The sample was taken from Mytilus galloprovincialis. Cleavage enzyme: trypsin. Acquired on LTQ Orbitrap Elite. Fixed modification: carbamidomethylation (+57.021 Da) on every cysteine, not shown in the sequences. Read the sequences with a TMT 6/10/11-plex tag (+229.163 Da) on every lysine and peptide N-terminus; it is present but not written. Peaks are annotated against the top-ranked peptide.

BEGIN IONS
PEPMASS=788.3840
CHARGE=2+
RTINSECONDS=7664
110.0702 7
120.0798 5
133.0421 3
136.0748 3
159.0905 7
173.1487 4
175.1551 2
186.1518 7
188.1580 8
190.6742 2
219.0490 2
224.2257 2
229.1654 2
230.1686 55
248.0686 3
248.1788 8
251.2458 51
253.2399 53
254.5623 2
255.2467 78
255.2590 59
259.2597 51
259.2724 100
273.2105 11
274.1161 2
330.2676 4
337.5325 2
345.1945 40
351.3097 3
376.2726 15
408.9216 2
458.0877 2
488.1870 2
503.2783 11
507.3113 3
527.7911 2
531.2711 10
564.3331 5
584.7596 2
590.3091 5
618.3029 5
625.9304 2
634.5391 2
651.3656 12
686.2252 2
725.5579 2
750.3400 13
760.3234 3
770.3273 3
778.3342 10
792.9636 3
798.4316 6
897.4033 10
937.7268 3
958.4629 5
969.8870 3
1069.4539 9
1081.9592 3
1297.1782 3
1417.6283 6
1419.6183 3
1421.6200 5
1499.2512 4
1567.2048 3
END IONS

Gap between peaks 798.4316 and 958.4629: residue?
Gap of 160.0313 observed, consistent with residue mass 160.0306 for cysteine (C) with carbamidomethylation.

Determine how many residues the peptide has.
Number of residues: 9.

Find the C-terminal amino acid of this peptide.
Residue: lysine (K).

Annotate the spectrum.
mz,ion
376.2726,y1+ +K
507.3113,y2+ +M
564.3331,y3+ +G
651.3656,y4+ +S
798.4316,y5+ +F
958.4629,y6+ +C
345.1945,b1+ +D
531.2711,b2+ +W
618.3029,b3+ +S
778.3342,b4+ +C
1069.4539,b7+ +FSG
760.3234,b4-H2O+
503.2783,a2+
590.3091,a3+
750.3400,a4+
120.0798,imm F
133.0421,imm C(cam)
159.0905,imm W
230.1686,cleaved tag

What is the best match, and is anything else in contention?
{"DWSCFSGMK": "secure"}

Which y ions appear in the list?
y1, y2, y3, y4, y5 and y6.

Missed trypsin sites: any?
Zero.

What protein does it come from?
Dipeptidyl peptidase 1 (MGAL_10B025597, A0A8B6HD04), residues 130 to 138.